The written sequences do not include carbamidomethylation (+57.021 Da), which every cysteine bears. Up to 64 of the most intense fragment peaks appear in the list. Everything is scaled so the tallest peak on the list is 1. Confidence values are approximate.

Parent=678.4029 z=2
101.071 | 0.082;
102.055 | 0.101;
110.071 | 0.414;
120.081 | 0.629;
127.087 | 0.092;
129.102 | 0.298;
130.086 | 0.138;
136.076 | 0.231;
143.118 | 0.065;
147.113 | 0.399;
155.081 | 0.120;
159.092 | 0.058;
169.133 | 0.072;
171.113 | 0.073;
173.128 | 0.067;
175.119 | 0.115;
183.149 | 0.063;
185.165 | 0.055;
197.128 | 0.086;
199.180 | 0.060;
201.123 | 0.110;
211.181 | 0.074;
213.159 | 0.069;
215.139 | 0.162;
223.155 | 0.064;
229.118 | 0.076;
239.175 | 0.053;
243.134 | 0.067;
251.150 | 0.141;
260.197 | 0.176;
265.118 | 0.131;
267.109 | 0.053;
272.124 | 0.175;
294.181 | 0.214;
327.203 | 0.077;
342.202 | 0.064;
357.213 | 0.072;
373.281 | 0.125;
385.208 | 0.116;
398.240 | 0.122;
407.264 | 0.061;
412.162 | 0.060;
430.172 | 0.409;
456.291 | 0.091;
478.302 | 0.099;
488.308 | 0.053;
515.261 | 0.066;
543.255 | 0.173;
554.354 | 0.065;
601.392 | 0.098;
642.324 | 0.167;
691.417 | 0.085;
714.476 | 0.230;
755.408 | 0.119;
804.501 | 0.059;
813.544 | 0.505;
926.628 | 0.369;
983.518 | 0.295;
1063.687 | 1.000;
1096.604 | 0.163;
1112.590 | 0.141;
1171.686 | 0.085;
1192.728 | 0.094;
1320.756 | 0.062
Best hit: YEHLVLLDLLK 99%
Modifications: none | Calculated monoisotopic mass: 1354.7860 Da | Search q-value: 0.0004 | Observed mass: 1354.791 Da | Order not fixed by the main ion series: none
Matched peaks:
Imm-E: 102.055
Imm-H: 110.071
y1-H2O: 129.102
y1-NH3: 130.086
Imm-Y: 136.076
y1: 147.113
int. LV-CO: 185.165
int. LD-CO: 201.123
int. LV: 213.159
int. HL-CO: 223.155
int. LD: 229.118
int. HL: 251.150
y2: 260.197
a2: 265.118
int. EH: 267.109
int. LLD: 342.202
y3: 373.281
b3-H2O: 412.162
b3: 430.172
y4: 488.308
a4: 515.261
b4: 543.255
y5: 601.392
b5: 642.324
y6: 714.476
b6: 755.408
y7: 813.544
y8: 926.628
b8: 983.518
y9: 1063.687
b9: 1096.604
y10: 1192.728

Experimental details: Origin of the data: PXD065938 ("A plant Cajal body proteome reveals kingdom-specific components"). The sample was prepared from Nicotiana benthamiana. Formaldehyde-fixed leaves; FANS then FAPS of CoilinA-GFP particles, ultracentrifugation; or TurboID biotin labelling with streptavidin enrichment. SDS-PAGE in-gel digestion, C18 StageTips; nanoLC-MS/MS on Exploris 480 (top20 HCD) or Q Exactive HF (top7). Recorded for this sample: material: leaf nuclear fractions and isolated Cajal bodies; extract: fluorescence-activated sorted nuclei and particles, crosslink reversed; method: label-free, Orbitrap Exploris 480, top20 HCD; pooled peak list. The proteins had been digested by trypsin. These are deconvoluted peaks, so an ion of higher charge, the precursor included, can appear at its 1+ m/z.